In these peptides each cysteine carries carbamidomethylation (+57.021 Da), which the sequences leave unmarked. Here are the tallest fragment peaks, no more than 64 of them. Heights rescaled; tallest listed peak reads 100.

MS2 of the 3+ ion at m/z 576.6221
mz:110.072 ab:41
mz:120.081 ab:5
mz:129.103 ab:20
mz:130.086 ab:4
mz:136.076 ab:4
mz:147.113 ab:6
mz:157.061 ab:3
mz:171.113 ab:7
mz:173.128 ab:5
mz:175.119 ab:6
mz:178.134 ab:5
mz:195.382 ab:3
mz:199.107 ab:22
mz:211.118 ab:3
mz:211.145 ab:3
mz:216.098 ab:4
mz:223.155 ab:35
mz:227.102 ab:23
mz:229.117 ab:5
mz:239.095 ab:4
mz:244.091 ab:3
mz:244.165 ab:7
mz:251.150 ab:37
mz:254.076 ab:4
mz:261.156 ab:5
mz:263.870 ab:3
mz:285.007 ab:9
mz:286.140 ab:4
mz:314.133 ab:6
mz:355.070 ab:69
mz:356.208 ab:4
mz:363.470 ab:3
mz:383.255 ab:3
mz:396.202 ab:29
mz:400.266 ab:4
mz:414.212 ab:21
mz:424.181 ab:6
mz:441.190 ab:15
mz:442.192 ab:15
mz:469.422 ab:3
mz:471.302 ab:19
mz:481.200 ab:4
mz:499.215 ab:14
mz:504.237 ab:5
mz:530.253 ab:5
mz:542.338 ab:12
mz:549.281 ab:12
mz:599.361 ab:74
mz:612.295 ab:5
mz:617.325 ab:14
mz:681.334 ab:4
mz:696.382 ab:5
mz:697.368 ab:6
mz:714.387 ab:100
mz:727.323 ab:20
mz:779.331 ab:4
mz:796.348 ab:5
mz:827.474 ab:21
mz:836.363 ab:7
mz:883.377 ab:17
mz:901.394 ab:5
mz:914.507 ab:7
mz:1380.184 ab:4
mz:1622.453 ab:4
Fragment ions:
  147.113 y1 +K
  244.165 y2 +P
  400.266 y3 +R
  471.302 y4 +A
  542.338 y5 +A
  599.361 y6 +G
  714.387 y7 +D
  827.474 y8 +L
  914.507 y9 +S
  227.102 b2 +PE
  314.133 b3 +S
  442.192 b4 +Q
  499.215 b5 +G
  612.295 b6 +L
  727.323 b7 +D
  901.394 b9 +SS
  129.103 y1-H2O
  130.086 y1-NH3
  696.382 y7-H2O
  697.368 y7-NH3
  424.181 b4-H2O
  481.200 b5-H2O
  796.348 b8-H2O
  883.377 b9-H2O
  199.107 a2
  286.140 a3
  171.113 internal-GL
  216.098 internal-SQ
  229.117 internal-LD
  244.091 internal-DGA
Peptide candidates:
* PESQGLDSSLDGAARPK (firm, 99%)
Modifications: none
Precursor error: -2.4 ppm
From protein: Transcription factor Sp6 (SP6, Q3SY56)
Position in protein: 197-213
Species: Homo sapiens

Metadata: Species sampled: Homo sapiens. Dissociation method: HCD.